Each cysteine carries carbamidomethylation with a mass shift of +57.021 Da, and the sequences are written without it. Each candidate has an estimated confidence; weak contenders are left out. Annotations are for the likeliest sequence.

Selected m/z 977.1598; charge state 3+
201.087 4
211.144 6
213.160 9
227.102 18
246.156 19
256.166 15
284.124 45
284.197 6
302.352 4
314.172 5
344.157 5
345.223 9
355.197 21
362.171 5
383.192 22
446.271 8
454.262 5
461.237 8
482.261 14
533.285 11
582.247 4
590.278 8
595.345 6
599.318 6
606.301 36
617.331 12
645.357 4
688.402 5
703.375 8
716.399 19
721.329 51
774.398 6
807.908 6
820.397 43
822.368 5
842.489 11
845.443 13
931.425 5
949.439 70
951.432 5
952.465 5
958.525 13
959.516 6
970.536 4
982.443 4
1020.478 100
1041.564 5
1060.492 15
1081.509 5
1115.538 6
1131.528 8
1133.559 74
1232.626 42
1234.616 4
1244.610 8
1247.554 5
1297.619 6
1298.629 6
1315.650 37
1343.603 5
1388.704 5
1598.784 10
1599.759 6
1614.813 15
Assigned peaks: y2 +AR (246.156); y3 +V (345.223); y4 +T (446.271); y5 +C (606.301); y6 +D (721.329); y7 +V (820.397); y8 +E (949.439); y9 +A (1020.478); y10 +I (1133.559); y11 +V (1232.626); y13 +GV (1388.704); y15 +PE (1614.813); y15++ (807.908); b3 +ALA (256.166); b5 +PT (454.262); b6 +Y (617.331); b7 +V (716.399); b8 +E (845.443); b9 +L (958.525); b12 +GDN (1244.610); b13 +A (1315.650); b16 +PEG (1598.784); y8-H2O (931.425); y10-H2O (1115.538); b6-H2O (599.318); b13-NH3 (1298.629); a7 (688.402); internal-AE (201.087); internal-VI (213.160); internal-PE (227.102); internal-PEG (284.124); internal-VIA (284.197); internal-IAE (314.172); internal-PTY (362.171); internal-PEGV (383.192); internal-PTYV (461.237); internal-PEGVV (482.261); internal-PTYVE (590.278); internal-PEGVVI (595.345)
Best hit: ALAPTYVELGDNAPEGVVIAEVDCTVAR, probability 99%
Modifications: only the fixed ones | Chemical formula: C127H205N33O44S | Backbone bonds with an ion: 20 of 27 | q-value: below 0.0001 | Order not shown by the fragments: A1-A3, P4-T5, G10-N12, P14-E15, A27-R28

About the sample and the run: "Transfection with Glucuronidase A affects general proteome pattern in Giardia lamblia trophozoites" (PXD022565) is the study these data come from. The specimen is from Giardia duodenalis assemblage B. The study tests how stable transfection with a plasmid expressing a foreign gene (E. coli glucuronidase A, GusA, with a puromycin resistance marker) changes the whole proteome of Giardia lamblia WBC6 trophozoites. Untransfected and GusA-transfected trophozoites were compared by label-free shotgun proteomics with three biological replicates each and three repeat injections. Experimental condition: strain: WBC6; material: trophozoites; genotype: wild type (untransfected); medium: modified TYI-S-33. Proteins were digested with trypsin. Mass spectrometer: Q Exactive HF. Fragmentation method: HCD.